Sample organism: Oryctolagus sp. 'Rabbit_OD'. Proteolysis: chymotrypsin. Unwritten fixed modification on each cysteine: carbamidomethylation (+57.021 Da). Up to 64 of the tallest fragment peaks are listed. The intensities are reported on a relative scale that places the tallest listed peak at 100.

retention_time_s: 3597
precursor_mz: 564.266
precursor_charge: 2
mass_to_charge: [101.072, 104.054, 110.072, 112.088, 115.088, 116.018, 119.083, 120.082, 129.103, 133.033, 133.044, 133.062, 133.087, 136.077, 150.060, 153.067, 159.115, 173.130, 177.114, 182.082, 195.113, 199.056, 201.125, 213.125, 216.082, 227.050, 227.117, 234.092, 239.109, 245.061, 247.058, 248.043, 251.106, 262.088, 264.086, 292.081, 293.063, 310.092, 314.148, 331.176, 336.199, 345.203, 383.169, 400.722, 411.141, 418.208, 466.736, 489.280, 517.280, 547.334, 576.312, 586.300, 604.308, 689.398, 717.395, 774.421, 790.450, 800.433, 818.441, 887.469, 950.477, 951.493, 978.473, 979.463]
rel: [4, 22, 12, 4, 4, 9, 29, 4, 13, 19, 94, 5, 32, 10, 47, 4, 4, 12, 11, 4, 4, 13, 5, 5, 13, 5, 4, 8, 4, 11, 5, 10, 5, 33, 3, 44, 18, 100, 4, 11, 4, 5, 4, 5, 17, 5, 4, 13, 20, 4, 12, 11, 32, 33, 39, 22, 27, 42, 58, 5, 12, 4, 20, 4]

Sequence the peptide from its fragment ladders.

The uncharged mass of the precursor at m/z 564.266 (2+) is 1126.517 Da.

y-ion ladder, read starting at the C-terminus, from H2O plus a proton (19.018):
y1 150.060: +131.042 = M
y2 310.092: +160.032 = C(+57.02)
y3 411.141: +101.049 = T
The last y ion falls 716.38 short of MH+, which corresponds to an open gap

The b series goes from the N-terminus, and its starting value is a proton (1.007):
b ion 331.176: +330.169 = an open gap
b ion 418.208: +87.032 = S
b ion 517.280: +99.072 = V
b ion 604.308: +87.028 = S
b ion 717.395: +113.087 = L/I
b ion 818.441: +101.046 = T
b ion 978.473: +160.032 = C(+57.02)
Subtract the last b ion from the whole peptide (MH+, less water): 131.04 = M

Sequence with mass gaps: <330.169>SVSLTCM. L stands for leucine or isoleucine, which have the same mass.

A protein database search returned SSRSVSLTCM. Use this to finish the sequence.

Gap 330.169 -> SSR (330.165)
The whole peptide comes to 1126.511 Da, against 1126.517 measured.

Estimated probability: 99%
Fragment ions: 104.05: imm(M); 112.09: imm(R-NH3); 133.04: imm(C(cam)); 150.06: y1; 173.13: int(SL-CO); 201.13: int(SL); 234.09: int(TC-CO); 262.09: int(TC); 292.08: y2-H2O; 310.09: y2; 314.15: b3-NH3; 331.18: b3; 400.72: b8-H2O^2; 411.14: y3; 418.21: b4; 489.28: a5; 517.28: b5; 576.31: a6; 586.30: b6-H2O; 604.31: b6; 689.40: a7; 717.40: b7; 790.45: a8; 800.43: b8-H2O; 818.44: b8; 950.48: a9; 978.47: b9